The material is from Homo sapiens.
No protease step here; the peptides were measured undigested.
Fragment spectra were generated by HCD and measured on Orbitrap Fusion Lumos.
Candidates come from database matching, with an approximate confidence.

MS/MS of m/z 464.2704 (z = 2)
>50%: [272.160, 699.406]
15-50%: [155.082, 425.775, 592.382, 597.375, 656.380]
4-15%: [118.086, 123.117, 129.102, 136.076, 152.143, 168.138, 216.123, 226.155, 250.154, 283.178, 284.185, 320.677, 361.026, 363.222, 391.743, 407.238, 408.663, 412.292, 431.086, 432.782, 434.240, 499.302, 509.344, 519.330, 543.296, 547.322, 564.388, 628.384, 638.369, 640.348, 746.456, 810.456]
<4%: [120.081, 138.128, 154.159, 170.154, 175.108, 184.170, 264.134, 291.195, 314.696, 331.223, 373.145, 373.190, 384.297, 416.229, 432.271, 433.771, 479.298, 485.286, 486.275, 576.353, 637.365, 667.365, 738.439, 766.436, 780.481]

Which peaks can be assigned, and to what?
- y1, 118.086
- y2, 175.108
- y3, 272.160
- b3, 373.190
- int. KIGI, 412.292
- parent-CH4SO²⁺, 432.271
- b5-CH4SO, 479.298
- b4, 486.275
- int. PKIGI, 509.344
- b5, 543.296
- b6-CH4SO, 592.382
- a6, 628.384
- b6-H2O, 638.369
- b6, 656.380
- b8-CH4SO, 746.456
- b8, 810.456

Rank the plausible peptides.
  M[Oxidation]PKIGIPGV (99%)

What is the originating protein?
Neuroblast differentiation-associated protein AHNAK (AHNAK, Q09666), residues 5238 to 5246.

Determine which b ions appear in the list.
b3, b4, b5, b6 and b8.

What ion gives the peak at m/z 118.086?
The signal at m/z 118.086 is annotated y1: the last residue (V), charge 1+.

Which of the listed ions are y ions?
y1, y2 and y3.